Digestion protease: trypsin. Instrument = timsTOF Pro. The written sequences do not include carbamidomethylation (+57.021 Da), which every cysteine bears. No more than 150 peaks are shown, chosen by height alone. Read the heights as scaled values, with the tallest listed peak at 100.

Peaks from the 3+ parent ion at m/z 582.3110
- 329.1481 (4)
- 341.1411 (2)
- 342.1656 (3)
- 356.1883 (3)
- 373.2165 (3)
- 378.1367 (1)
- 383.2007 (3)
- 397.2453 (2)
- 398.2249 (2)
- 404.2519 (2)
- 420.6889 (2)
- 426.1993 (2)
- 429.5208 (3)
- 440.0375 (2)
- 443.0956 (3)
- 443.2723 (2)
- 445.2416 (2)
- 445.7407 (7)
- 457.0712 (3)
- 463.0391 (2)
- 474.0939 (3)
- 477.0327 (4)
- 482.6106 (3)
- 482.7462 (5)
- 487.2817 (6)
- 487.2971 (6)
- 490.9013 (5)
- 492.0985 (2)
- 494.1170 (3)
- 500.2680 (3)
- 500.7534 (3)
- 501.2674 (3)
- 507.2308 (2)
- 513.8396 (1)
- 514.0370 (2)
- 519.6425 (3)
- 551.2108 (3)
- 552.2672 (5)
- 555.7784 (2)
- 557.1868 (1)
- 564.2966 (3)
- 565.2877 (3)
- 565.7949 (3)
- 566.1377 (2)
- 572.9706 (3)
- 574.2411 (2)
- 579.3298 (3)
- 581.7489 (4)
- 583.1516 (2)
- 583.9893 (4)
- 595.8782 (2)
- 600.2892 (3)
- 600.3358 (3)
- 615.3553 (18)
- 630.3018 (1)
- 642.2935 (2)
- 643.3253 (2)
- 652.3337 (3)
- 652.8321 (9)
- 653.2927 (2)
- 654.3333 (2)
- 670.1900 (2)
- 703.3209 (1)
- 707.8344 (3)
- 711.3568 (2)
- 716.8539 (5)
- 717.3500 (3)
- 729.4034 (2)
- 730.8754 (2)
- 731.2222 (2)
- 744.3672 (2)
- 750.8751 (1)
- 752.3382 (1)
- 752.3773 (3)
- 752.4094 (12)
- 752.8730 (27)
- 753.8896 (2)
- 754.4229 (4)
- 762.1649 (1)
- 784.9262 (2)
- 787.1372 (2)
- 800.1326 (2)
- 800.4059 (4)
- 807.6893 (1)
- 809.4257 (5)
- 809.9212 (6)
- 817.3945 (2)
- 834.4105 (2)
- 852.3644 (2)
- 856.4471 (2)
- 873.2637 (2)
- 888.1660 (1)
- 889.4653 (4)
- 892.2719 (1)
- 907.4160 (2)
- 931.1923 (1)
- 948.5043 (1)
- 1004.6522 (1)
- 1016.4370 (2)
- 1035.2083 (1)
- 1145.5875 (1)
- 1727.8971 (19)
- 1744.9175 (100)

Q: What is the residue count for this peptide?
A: It has 15 residues.

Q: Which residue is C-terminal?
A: R = arginine.

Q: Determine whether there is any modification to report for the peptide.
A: No modifications to list.

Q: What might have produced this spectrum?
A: KLAESAQQHHQAQLR (0.99)

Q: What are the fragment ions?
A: y4+ = 487.2971, y5+ = 615.3553, y6+ = 752.4094, y7+ = 889.4653, y7++ = 445.2416, y9+ = 1145.5875, y11++ = 652.3337, y12++ = 716.8539, y13++ = 752.3773, b6+ = 600.3358, b8+ = 856.4471, b10++ = 565.7949, y8-NH3++ = 500.7534, y11-H2O++ = 643.3253, y12-H2O++ = 707.8344, y14-NH3++ = 800.4059, b7-NH3+ = 711.3568, b7-NH3++ = 356.1883, prec+ = 1744.9175, y12++ 13C = 717.3500